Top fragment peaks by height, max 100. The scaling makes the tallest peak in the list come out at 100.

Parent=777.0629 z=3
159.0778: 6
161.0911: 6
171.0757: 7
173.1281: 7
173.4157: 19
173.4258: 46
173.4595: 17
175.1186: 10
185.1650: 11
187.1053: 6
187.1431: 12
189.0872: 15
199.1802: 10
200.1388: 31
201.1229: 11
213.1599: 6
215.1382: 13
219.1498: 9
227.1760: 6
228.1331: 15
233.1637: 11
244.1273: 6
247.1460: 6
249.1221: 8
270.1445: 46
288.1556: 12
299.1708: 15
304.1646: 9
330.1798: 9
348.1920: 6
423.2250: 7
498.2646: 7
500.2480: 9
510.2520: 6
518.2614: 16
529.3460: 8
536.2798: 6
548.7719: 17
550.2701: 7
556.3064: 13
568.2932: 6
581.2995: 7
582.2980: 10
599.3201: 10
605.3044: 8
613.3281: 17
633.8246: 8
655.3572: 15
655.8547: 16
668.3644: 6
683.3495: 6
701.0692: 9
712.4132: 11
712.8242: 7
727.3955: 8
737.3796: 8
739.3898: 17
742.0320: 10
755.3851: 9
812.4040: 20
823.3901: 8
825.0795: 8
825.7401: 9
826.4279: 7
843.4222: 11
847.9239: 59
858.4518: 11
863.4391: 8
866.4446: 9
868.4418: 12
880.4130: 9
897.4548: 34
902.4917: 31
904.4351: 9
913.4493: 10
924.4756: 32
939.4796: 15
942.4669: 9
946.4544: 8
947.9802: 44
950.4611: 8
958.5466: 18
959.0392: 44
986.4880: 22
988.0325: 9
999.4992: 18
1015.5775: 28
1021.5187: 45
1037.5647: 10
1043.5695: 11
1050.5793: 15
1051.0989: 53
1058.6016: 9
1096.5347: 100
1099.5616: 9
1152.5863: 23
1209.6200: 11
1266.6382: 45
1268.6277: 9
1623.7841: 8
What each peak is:
1096.5347 → y9+
847.9239 → y16++
270.1445 → b3-H2O+
1021.5187 → y19++
1266.6382 → y11+
947.9802 → y18++
897.4548 → y17++
812.4040 → y15++
548.7719 → y9++
739.3898 → y6+
518.2614 → b5-H2O+
939.4796 → y18-NH3++
189.0872 → b2+
288.1556 → b3+
868.4418 → y7+
1209.6200 → y10+
500.2480 → y8++
755.3851 → y14++
330.1798 → int VFT-H2O
633.8246 → y11++
946.4544 → b10-H2O+
423.2250 → y3+
171.0757 → b2-H2O+
161.0911 → a2+
683.3495 → y12++
536.2798 → b5+
244.1273 → int SGV
348.1920 → int VFT
Proposed peptides:
- TSVFTVANSGVGLPMETSKFEK (prob. 99%)
Chemical formula: C103H165N25O34S; Explained intensity: 39%; Bonds covered: 15 of 21; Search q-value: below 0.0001; Neutral mass: 2328.167 Da

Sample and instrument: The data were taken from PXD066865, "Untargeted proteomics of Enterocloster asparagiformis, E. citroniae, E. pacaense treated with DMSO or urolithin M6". Sample details: material: cell lysate; treatment: vehicle (DMSO); time: 4 h. Digestion of the proteins employed trypsin. The measurements were made on Orbitrap Fusion.